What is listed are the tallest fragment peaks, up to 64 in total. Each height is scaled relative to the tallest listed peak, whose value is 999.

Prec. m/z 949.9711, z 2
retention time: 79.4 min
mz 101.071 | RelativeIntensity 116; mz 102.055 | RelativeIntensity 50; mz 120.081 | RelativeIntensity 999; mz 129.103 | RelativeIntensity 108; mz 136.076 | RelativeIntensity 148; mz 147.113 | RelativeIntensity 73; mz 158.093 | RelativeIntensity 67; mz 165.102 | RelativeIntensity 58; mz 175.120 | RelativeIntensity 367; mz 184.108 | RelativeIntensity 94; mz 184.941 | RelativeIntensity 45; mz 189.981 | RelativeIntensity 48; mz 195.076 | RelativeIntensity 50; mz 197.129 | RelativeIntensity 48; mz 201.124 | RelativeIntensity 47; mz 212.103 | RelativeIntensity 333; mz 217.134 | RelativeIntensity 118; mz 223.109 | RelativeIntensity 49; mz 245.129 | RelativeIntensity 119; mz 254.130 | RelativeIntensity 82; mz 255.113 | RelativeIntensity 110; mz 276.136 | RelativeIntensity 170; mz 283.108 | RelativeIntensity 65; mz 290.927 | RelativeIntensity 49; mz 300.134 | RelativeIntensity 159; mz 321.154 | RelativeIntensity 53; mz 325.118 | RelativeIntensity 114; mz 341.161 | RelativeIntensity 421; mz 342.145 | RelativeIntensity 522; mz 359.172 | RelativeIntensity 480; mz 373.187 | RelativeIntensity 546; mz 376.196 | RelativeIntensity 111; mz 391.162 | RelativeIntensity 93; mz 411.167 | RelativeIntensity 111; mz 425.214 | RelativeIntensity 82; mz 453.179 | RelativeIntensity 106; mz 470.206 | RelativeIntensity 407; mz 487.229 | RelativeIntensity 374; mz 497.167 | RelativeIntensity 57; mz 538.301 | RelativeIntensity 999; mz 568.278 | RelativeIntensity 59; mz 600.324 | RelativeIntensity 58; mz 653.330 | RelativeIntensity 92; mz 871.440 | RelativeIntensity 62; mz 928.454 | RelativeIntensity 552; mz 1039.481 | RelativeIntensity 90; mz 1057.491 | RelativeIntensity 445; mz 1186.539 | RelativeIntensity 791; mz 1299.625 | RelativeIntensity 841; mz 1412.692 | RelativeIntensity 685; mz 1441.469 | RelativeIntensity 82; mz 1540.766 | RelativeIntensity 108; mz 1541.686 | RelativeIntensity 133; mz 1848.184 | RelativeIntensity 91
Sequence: NPFQILEEGAFDISYR (99%)
Calculated monoisotopic mass: 1897.9210 Da
Mass error: +3.5 ppm
Explained intensity: 86%
Cleavages seen: 12 of 15
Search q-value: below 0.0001
Protein: Ig-like domain-containing protein (TPHV1_120073, A0A0B7GQT3)
Location: 79-94
Peak identities: immonium Q (101.07), immonium E (102.06), immonium F (120.08), immonium Y (136.08), y1-NH3 (158.09), y1 (175.12), a2 (184.11), b2-NH3 (195.08), internal-IS (201.12), b2 (212.10), internal-PF-CO (217.13), internal-PF (245.13), internal-FQ (276.14), y2-NH3 (321.15), b3-H2O (341.16), b3-NH3 (342.15), b3 (359.17), internal-PFQ (373.19), internal-GAFD (391.16), y3 (425.21), b4-NH3 (470.21), b4 (487.23), y4 (538.30), b5 (600.32), y5 (653.33), y7 (871.44), y8 (928.45), y9-H2O (1039.48), y9 (1057.49), y10 (1186.54), y11 (1299.63), y12 (1412.69), y13 (1540.77)

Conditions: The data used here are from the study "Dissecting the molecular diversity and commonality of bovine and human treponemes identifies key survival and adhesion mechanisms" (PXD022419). Sample conditions: material: cell pellet. The peptides come from proteins digested with trypsin. MS used: Q Exactive.